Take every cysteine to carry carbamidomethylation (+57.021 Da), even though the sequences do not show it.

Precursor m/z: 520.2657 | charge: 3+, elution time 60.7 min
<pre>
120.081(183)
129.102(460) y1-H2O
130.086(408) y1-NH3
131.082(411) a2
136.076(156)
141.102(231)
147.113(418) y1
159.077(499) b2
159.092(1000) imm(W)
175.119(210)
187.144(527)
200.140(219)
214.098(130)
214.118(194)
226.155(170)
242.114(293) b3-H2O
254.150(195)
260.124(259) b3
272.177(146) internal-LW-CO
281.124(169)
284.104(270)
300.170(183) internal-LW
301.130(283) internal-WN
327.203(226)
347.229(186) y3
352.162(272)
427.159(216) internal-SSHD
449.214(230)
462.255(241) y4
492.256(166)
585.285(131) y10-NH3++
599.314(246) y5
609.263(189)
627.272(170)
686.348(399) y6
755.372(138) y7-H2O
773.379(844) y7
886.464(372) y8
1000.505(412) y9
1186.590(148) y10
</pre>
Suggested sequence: TGTLWNLSSHDSIK
Certainty: 0.99
Monoisotopic mass: 1557.7787 Da
Precursor error: -2.2 ppm
Neutral mass: 1557.775 Da
Residues the ladder does not order: T1-G2, S12-I13

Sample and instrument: The sample was obtained from Homo sapiens. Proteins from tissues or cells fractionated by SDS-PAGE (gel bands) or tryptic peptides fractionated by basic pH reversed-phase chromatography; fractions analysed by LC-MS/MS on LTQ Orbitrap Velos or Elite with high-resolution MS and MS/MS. Experimental condition: clinical group: histologically normal; time: fetal; material: liver; extract: basic reversed-phase peptide fractionation; method: basic reversed-phase fractionation, LTQ Orbitrap Elite; fraction: 21. The fragmentation method was HCD.